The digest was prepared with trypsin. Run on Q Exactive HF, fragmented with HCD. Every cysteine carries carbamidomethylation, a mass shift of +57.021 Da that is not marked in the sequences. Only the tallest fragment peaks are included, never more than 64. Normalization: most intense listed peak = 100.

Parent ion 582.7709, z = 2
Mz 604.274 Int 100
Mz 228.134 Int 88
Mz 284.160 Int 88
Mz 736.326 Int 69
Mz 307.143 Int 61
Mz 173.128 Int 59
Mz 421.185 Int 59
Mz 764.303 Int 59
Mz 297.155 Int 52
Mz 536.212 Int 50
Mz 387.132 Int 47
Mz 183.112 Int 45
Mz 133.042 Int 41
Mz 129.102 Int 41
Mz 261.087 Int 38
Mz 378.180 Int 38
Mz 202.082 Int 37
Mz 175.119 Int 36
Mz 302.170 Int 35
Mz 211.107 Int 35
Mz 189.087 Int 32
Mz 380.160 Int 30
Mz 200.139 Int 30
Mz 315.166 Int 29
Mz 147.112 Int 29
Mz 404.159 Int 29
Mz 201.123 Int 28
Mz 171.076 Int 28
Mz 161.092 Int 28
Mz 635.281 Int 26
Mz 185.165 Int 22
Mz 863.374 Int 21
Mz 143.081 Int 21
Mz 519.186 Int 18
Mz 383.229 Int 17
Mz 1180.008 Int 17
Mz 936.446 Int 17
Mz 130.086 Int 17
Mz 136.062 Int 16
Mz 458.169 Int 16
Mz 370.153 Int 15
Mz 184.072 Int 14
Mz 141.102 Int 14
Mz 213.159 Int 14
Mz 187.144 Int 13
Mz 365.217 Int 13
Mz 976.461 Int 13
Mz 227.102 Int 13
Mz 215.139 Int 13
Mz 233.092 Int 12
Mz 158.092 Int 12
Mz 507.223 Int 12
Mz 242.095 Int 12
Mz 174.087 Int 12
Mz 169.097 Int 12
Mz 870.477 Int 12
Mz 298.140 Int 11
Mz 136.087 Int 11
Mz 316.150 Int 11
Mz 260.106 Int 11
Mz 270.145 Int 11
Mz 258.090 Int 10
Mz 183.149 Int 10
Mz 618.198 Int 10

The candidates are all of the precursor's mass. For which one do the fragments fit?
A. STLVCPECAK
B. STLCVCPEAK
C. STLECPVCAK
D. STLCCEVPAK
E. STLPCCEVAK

A
Matched b and y fragment ions: 9 for A, 6 for B, 6 for C, 5 for D and 5 for E.

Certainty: 0.99
Fragment assignments:
147.112	y1
378.180	y3
507.223	y4
604.274	y5
764.303	y6
863.374	y7
976.461	y8
189.087	b2
302.170	b3
129.102	y1-H2O
130.086	y1-NH3
200.139	y2-H2O
201.123	y2-NH3
171.076	b2-H2O
284.160	b3-H2O
383.229	b4-H2O
161.092	a2
387.132	int(CPE)
458.169	int(PECA)
133.042	Imm-C(cam)
Another precursor seems to contribute: INSITVDNCK (2+), giving b2 228.134, y2 307.143, b3 315.166, y3 421.185, y4 536.212, y5 635.281, y6 736.326, y8 936.446